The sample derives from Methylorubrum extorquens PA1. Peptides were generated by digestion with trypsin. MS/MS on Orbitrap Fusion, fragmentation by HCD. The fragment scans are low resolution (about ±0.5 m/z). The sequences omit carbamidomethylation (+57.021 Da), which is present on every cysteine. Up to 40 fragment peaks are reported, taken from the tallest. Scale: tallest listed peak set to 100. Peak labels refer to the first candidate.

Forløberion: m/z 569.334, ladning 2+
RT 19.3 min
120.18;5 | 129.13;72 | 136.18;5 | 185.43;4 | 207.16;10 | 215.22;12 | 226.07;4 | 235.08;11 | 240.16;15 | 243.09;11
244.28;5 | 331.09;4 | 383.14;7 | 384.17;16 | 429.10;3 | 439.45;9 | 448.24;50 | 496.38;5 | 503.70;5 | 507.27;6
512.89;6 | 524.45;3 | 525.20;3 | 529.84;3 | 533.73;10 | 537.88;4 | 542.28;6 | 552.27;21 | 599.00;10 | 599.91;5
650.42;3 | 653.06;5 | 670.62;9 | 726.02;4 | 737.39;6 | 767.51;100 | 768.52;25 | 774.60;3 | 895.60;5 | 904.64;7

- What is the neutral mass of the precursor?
  1136.653 Da; that is (m/z − 1.00728) times 2.

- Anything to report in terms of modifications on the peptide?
  Nope.

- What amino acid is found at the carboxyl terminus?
  Residue: lysine (K).

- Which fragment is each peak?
  129.13 = y1-H2O | 215.22 = a2 | 243.09 = b2 | 384.17 = y8++ | 448.24 = y9++ | 512.89 = y10++ | 524.45 = y5-H2O | 542.28 = y5 | 670.62 = y7 | 767.51 = y8 | 768.52 = y8 isotope | 895.60 = y9

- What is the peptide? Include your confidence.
  IEKPAGIANPK
Probability correct: 99%
Alternative assignments: none close

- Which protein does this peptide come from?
  PrkA family serine protein kinase (BK022_07615, A0A1S1P685), residues 546 to 556.